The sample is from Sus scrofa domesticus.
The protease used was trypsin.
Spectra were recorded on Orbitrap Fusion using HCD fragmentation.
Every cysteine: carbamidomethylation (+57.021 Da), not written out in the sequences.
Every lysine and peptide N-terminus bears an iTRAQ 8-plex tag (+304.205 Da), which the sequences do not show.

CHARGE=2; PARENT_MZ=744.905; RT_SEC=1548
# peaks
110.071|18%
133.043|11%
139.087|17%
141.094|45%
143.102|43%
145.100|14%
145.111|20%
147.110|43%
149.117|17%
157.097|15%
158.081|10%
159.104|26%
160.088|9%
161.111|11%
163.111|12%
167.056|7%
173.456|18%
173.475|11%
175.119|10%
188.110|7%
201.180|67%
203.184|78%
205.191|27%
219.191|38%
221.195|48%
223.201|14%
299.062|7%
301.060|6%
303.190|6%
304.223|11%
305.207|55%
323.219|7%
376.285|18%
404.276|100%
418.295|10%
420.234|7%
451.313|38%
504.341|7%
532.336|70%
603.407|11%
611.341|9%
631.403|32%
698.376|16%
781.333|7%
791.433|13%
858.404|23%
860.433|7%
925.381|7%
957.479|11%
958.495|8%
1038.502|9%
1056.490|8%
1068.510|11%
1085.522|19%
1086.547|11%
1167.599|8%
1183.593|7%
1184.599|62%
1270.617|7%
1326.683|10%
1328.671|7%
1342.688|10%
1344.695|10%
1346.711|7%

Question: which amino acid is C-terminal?
That is lysine (K).

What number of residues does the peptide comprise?
A total of 7 residues.

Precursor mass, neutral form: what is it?
Computed: 1487.795 Da. Method: (m/z − 1.00728) × 2.

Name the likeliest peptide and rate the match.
{"VQVCSCK": "99%"}

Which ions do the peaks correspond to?
133.043 imm C(cam), 376.285 a1, 404.276 b1, 451.313 y1, 504.341 a2, 532.336 b2, 603.407 a3, 611.341 y2, 631.403 b3, 698.376 y3, 791.433 b4, 858.404 y4, 957.479 y5, 1038.502 b6, 1068.510 y6-17, 1085.522 y6

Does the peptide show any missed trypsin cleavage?
None present.

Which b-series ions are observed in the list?
b1, b2, b3, b4 and b6.